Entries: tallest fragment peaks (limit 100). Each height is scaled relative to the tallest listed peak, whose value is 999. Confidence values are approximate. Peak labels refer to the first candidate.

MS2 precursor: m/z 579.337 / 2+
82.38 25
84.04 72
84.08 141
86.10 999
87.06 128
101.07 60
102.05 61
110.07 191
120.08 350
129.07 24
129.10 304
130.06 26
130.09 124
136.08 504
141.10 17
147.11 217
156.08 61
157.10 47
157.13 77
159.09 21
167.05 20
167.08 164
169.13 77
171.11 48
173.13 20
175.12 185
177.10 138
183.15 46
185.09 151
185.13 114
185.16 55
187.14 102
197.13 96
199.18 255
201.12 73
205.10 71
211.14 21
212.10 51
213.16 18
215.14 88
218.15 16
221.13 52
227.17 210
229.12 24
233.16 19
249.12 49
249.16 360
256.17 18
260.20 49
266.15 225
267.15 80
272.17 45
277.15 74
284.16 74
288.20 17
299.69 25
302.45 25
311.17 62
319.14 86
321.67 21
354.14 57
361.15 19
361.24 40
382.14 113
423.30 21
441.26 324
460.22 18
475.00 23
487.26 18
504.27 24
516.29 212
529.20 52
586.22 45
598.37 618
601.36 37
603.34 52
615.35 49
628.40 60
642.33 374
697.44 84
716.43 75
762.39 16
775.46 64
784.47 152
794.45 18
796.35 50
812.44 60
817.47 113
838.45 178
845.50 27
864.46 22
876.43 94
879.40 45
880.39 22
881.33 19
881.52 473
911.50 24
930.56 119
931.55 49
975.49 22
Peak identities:
175.12 → y_1 +R
288.20 → y_2 +L
598.37 → y_5 +PNV
299.69 → y_5^2
697.44 → y_6 +V
784.47 → y_7 +S
881.52 → y_8 +P
441.26 → y_8^2
277.15 → b_2 +LY
249.16 → a_2
311.17 → VPN internal
86.10 → imm(L/I)
87.06 → imm(N)
136.08 → imm(Y)
Putative IDs:
1. LYPSVPNVLR (99%)
PTMs: none
Elemental formula: C54H88N14O14
Monoisotopic mass: 1156.6604 Da
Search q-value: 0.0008
Species: Nasonia vitripennis

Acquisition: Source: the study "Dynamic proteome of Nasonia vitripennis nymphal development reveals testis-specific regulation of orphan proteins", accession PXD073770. The sample originates from Nasonia vitripennis. Protein digestion was performed with trypsin. The data come from Q Exactive HF.